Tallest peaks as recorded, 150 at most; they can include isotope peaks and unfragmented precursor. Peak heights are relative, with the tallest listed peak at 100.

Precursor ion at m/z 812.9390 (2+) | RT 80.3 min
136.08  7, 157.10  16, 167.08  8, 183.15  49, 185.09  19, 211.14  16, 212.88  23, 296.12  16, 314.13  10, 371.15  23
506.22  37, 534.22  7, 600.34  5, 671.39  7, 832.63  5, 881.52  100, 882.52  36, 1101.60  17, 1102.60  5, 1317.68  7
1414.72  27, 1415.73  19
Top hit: PIPSEGYPLAAAVSPR
Conf.: 90%
Elemental formula: C74H117N19O22
Intensity explained: 86%
Bonds covered: 6 of 15
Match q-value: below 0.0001
Neutral mass: 1623.863 Da
Assignments: 600.34: y6, 671.39: y7, 881.52: y9, 1101.60: y11, 1317.68: y13, 1414.72: y14, 211.14: b2, 183.15: a2, 157.10: internal PS-CO, 167.08: internal PS-H2O, 185.09: internal PS, 296.12: internal PSE-H2O, 314.13: internal PSE, 371.15: internal PSEG, 534.22: internal PSEGY, 136.08: imm(Y), 882.52: y9 iso1, 1102.60: y11 iso1, 1415.73: y14 iso1

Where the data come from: Organism of origin: Microbacterium sp. LEw-1055. Conditions of this sample: strain: Viu22. Digested with trypsin. Acquisition instrument: Q Exactive HF.